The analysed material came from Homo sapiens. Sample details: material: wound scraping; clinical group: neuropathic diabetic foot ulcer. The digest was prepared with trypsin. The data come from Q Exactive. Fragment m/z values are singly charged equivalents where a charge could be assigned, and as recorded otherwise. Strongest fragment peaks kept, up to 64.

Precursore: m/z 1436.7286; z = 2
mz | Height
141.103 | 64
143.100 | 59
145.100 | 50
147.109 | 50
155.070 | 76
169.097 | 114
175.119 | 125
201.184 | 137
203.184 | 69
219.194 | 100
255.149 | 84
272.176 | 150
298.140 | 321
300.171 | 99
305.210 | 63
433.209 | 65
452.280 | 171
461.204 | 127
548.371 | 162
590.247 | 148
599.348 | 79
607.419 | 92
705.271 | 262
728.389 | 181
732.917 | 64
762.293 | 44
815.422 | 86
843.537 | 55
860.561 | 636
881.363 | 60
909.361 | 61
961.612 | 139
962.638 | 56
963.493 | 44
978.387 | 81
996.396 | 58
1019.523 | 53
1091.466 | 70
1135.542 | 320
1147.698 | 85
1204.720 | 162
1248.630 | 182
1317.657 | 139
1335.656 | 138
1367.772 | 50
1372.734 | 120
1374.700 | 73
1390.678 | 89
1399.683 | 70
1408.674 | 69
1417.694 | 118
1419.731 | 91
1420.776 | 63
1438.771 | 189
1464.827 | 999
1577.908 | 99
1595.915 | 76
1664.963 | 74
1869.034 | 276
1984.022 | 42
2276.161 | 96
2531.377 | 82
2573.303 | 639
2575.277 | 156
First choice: WLPAEYEDGFSLPYGWTPGVK[+304.2054]R
Confidence: near certain, 99%
Molecular formula: C130[13C]7H194N31[15N]O36
Calculated mass: 2871.4539 Da
Mass error: -3.9 ppm
Species: Homo sapiens
Measured neutral mass: 2871.443 Da
Stretches of unproven order: W1-L2, P3-E5, Y6-D8, G9-F10, P18-V20
Fragment annotation:
- 141.103: int(PA-CO)
- 169.097: int(PA)
- 175.119: y1
- 272.176: a2
- 298.140: int(PAE)
- 300.171: b2
- 305.210: whole tag
- 461.204: int(PAEY)
- 590.247: int(PAEYE)
- 607.419: y2
- 705.271: int(PAEYED)
- 843.537: y5-NH3
- 860.561: y5
- 961.612: y6
- 1147.698: y7
- 1204.720: y8
- 1367.772: y9
- 1464.827: y10
- 1577.908: y11
- 1664.963: y12
- 1869.034: y14
- 2276.161: y17
- 2573.303: y20